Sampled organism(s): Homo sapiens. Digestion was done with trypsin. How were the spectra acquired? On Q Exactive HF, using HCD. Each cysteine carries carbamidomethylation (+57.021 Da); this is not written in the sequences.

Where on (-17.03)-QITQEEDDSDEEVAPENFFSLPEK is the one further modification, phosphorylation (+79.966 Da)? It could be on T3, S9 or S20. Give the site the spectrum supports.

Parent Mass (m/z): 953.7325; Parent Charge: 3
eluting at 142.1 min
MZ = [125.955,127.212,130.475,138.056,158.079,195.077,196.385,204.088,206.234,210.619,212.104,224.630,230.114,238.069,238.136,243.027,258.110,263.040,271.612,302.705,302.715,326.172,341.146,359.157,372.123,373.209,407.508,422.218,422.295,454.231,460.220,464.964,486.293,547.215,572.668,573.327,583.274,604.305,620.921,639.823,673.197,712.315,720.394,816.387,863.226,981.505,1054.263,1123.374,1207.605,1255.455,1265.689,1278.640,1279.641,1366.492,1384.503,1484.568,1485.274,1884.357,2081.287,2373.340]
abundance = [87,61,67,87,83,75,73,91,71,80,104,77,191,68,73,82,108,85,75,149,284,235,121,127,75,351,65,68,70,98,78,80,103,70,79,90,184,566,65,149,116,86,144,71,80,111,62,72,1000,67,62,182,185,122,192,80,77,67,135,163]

Position of the modification: S9. Written out: (-17.03)-QITQEEDDS(+79.97)DEEVAPENFFSLPEK. The observation of b3 at 326.172, b4 at 454.231 and b5 at 583.274 is consistent with S9 and inconsistent with T3. Take y10(2+) at 604.305, y10 at 1207.605 and y11 at 1278.640: this evidence fits S9 and not S20.

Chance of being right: 99%
Fragment annotation: [(212.104, "internal TQ-H2O"), (230.114, "internal TQ"), (258.110, "internal QE"), (326.172, "b3"), (341.146, "internal PEN"), (359.157, "internal TQE"), (373.209, "y3"), (454.231, "b4"), (486.293, "y4"), (573.327, "y5"), (583.274, "b5"), (604.305, "y10(2+)"), (639.823, "y11(2+)"), (712.315, "b6"), (720.394, "y6"), (981.505, "y8"), (1207.605, "y10"), (1255.455, "b11-H3PO4"), (1278.640, "y11"), (1279.641, "y11 iso1"), (1384.503, "b12-H3PO4")]